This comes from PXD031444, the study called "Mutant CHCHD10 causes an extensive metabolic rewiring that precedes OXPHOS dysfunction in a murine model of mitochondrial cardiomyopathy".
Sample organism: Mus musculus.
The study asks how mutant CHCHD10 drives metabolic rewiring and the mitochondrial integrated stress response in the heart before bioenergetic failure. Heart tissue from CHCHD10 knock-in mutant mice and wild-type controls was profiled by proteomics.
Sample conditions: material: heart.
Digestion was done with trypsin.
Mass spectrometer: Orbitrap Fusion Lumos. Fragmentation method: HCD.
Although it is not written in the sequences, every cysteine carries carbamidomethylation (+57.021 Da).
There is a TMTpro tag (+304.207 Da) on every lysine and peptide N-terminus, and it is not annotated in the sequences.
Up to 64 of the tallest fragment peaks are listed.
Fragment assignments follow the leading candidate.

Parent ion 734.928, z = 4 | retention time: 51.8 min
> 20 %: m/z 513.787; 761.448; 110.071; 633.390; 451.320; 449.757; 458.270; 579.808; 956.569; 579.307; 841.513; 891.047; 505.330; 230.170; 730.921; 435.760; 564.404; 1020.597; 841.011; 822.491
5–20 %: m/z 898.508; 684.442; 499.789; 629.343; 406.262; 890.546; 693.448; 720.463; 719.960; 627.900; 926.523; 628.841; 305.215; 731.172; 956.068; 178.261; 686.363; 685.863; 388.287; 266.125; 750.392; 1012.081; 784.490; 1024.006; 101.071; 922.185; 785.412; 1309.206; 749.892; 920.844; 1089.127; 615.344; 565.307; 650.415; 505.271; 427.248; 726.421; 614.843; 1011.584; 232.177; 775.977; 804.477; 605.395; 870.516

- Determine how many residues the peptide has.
  17 amino acid residues.

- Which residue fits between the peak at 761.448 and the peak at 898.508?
  The separation is 137.060, consistent with histidine (H) at residue mass 137.059.

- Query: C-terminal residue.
  Lysine, written K.

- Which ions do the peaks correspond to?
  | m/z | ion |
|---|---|
| 451.320 | y(1) |
| 564.404 | y(2) |
| 693.448 | y(3) |
| 822.491 | y(4) |
| 627.900 | y(5)^2 |
| 684.442 | y(6)^2 |
| 719.960 | y(7)^2 |
| 841.011 | y(9)^2 |
| 890.546 | y(10)^2 |
| 956.068 | y(11)^2 |
| 406.262 | b(1) |
| 505.330 | b(2) |
| 633.390 | b(3) |
| 761.448 | b(4) |
| 898.508 | b(5) |
| 449.757 | b(5)^2 |
| 513.787 | b(6)^2 |
| 579.307 | b(7)^2 |
| 628.841 | b(8)^2 |
| 685.863 | b(9)^2 |
| 749.892 | b(10)^2 |
| 785.412 | b(11)^2 |
| 804.477 | y(4)-H2O |
| 1011.584 | y(12)-NH3^2 |
| 505.271 | b(6)-NH3^2 |
| 605.395 | a(3) |
| 870.516 | a(5) |
| 266.125 | int(QH) |
| 101.071 | Imm-Q |
| 110.071 | Imm-H |
| 305.215 | tag ion |
| 579.808 | b(7)^2 M+1 |
| 629.343 | b(8)^2 M+1 |
| 686.363 | b(9)^2 M+1 |
| 720.463 | y(7)^2 M+1 |
| 750.392 | b(10)^2 M+1 |
| 841.513 | y(9)^2 M+1 |
| 891.047 | y(10)^2 M+1 |
| 1012.081 | y(12)-NH3^2 M+1 |

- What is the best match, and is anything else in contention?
  #1 TVQQHQMVNQALKEEIK: 99%

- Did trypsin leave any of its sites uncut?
  It contains 1, located after K13.

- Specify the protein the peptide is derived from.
  BolA-like protein 3 (Bola3, Q8CEI1), residues 80 to 96.

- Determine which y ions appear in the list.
  y1, y2, y3, y4, y5, y6, y7, y9, y10 and y11.